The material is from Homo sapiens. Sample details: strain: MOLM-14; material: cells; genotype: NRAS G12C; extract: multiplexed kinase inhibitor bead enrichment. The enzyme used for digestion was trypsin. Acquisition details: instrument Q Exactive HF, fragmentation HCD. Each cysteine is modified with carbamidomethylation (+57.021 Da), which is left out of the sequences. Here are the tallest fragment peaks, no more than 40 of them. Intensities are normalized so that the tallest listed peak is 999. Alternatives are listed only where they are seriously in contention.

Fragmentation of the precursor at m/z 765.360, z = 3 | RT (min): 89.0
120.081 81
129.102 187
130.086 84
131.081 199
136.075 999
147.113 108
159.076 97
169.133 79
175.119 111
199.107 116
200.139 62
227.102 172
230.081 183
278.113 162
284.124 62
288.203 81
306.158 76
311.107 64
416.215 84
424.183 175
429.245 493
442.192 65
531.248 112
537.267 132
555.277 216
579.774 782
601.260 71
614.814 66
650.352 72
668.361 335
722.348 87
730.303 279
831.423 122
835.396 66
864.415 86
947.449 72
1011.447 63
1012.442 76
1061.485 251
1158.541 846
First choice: SAPEGGTIIYM[Oxidation]PPENYEPGQK, 0.90
PTMs: oxidation on M11
Formula: C101H152N24O35S
Share of listed intensity explained: 75%
Backbone bonds with an ion: 7 of 20
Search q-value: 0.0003
From protein: Receptor-interacting serine/threonine-protein kinase 2 (RIPK2, O43353)
Observed mass: 2293.058 Da
Stretches of unproven order: S1-A2, P3-G5, G6-M11, P13-E14, N15-E17, P18-Q20
Matched peaks:
120.081 81 ?
129.102 187 y1-18
130.086 84 y1-17
131.081 199 a2
136.075 999 immonium Y
147.113 108 y1
159.076 97 b2
169.133 79 ?
175.119 111 ?
199.107 116 internal PE-28
200.139 62 ?
227.102 172 internal PE
230.081 183 ?
278.113 162 internal NY
284.124 62 internal PEG
288.203 81 ?
306.158 76 ?
311.107 64 internal YM[Oxidation]
416.215 84 ?
424.183 175 b5-18
429.245 493 y4
442.192 65 b5
531.248 112 y9(2+)
537.267 132 ?
555.277 216 internal PEGGTI
579.774 782 y10(2+)
601.260 71 internal PPENY
614.814 66 ?
650.352 72 ?
668.361 335 ?
722.348 87 ?
730.303 279 internal PPENYE
831.423 122 ?
835.396 66 y7
864.415 86 ?
947.449 72 ?
1011.447 63 ?
1012.442 76 ?
1061.485 251 y9
1158.541 846 y10